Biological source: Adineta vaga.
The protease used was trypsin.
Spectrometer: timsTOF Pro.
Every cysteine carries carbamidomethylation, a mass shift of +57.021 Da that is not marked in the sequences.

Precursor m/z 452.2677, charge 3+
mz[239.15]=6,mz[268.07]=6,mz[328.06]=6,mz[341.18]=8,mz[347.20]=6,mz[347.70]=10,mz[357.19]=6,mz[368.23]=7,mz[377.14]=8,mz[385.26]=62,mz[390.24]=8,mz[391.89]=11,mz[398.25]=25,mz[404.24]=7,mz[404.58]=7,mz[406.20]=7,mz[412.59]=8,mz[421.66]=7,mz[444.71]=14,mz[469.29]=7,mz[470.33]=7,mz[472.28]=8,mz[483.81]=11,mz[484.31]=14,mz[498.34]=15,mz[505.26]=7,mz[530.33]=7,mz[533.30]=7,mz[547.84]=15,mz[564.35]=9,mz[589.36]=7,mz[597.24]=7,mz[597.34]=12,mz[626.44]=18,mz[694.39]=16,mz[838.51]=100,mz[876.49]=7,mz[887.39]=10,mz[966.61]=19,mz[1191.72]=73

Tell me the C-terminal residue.
Arginine, written R.

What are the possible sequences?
{"YPQKPDKLPIR": "99%"}

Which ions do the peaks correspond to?
341.18 int. KPD | 368.23 y3-NH3 | 385.26 y3 | 483.81 y8++ | 498.34 y4 | 547.84 y9++ | 626.44 y5 | 694.39 int. PQKPDK | 838.51 y7 | 966.61 y8 | 1191.72 y10

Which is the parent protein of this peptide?
RING-type domain-containing protein (XAT740_LOCUS42047, A0A815W528, Adineta ricciae), residues 185 to 195; the same sequence is also encoded elsewhere (other genes: 7).

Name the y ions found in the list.
y3, y4, y5, y7, y8, y9 and y10.

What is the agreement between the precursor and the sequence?
From the calculated m/z, 452.2662, an error of +3.2 ppm follows.